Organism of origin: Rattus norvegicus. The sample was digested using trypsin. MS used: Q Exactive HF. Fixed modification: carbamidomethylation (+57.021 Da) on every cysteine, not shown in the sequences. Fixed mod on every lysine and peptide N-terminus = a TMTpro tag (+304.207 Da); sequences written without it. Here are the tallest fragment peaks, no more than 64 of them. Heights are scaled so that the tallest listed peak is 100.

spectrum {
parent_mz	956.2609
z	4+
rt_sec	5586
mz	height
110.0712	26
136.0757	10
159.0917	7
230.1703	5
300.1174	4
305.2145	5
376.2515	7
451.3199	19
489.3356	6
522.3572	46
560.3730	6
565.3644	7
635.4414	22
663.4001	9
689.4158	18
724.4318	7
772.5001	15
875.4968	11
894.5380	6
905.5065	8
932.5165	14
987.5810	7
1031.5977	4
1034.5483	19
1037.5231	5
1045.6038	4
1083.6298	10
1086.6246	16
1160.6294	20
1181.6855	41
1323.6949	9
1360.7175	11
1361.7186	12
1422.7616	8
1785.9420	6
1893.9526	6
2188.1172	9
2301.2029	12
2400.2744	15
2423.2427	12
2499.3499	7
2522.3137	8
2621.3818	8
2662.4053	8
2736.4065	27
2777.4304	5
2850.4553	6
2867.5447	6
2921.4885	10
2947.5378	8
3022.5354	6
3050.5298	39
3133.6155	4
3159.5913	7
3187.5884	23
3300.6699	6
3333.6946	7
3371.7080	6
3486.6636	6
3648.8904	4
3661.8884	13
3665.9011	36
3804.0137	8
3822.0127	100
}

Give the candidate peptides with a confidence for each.
AIAEWGLDYVVLTSVDRDDVVDGGAEHIAK [99%]

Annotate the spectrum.
- 110.07: imm(H)
- 136.08: imm(Y)
- 159.09: imm(W)
- 305.21: intact tag
- 376.25: b1
- 451.32: y1
- 489.34: b2
- 522.36: y2
- 560.37: b3
- 635.44: y3
- 689.42: b4
- 772.50: y4
- 875.50: b5
- 932.52: b6
- 1045.60: b7
- 1086.62: y8
- 1160.63: b8
- 1323.69: b9
- 1422.76: b10
- 1785.94: y14
- 2188.12: y18
- 2301.20: y19
- 2400.27: y20
- 2423.24: b19
- 2499.35: y21
- 2522.31: b20
- 2621.38: b21
- 2662.41: y22
- 2736.41: b22
- 2777.43: y23
- 2850.46: b24
- 2921.49: b25
- 2947.54: y25
- 3022.54: a26
- 3050.53: b26
- 3133.62: y26
- 3159.59: a27
- 3187.59: b27
- 3300.67: b28
- 3333.69: y28
- 3371.71: b29
- 3822.01: precursor

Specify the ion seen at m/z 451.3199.
mz=451.3199; ion=y1; description=the last residue (K), charge 1+

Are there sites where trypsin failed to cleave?
Yes, 1: after R17.